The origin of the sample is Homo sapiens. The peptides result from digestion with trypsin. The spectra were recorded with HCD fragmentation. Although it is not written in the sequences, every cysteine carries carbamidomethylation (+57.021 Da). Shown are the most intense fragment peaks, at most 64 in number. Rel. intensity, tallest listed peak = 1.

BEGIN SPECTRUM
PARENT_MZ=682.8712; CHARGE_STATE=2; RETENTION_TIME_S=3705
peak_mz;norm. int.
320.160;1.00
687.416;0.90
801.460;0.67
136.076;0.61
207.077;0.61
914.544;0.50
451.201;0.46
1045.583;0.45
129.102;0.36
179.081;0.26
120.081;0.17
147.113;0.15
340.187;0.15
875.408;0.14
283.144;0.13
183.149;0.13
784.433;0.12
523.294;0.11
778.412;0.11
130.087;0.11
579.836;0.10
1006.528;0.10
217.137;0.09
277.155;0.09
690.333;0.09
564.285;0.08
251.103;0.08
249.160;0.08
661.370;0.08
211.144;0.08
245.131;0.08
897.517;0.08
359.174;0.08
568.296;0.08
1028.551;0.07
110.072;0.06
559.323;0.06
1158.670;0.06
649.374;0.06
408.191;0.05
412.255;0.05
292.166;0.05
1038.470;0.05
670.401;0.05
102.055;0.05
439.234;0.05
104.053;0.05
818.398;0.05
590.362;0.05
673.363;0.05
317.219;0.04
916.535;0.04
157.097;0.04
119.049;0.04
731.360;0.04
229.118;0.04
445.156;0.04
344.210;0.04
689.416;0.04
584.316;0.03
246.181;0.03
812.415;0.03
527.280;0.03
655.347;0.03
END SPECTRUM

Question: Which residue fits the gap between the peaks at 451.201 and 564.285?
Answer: The residue mass of leucine or isoleucine (L/I) is 113.084, which matches the gap of 113.084.

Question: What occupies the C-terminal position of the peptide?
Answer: K = lysine.

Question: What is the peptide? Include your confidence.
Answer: [Carbamyl]-YIMLNPSSRIK (confidence 0.99)

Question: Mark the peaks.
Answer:
104.05,imm. M
129.10,y1-H2O
130.09,y1-NH3
136.08,imm. Y
147.11,y1
179.08,a1
207.08,b1
217.14,int. IM-CO
245.13,int. IM
292.17,a2
320.16,b2
344.21,y6²⁺
359.17,int. MLN
451.20,b3
523.29,y9²⁺
564.29,b4
579.84,y10²⁺
590.36,y5
687.42,y6
784.43,y7-NH3
801.46,y7
897.52,y8-NH3
914.54,y8
1028.55,y9-NH3
1045.58,y9
1158.67,y10

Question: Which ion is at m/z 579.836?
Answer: The peak at m/z 579.836 is the ion y10²⁺, which here means the last 10 residues (IMLNPSSRIK), charge 2+.

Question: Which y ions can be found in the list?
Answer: y1, y5, y6, y7, y8, y9 and y10.

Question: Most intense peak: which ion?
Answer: Identity of m/z 320.160: b2 - the first 2 residues (YI), charge 1+.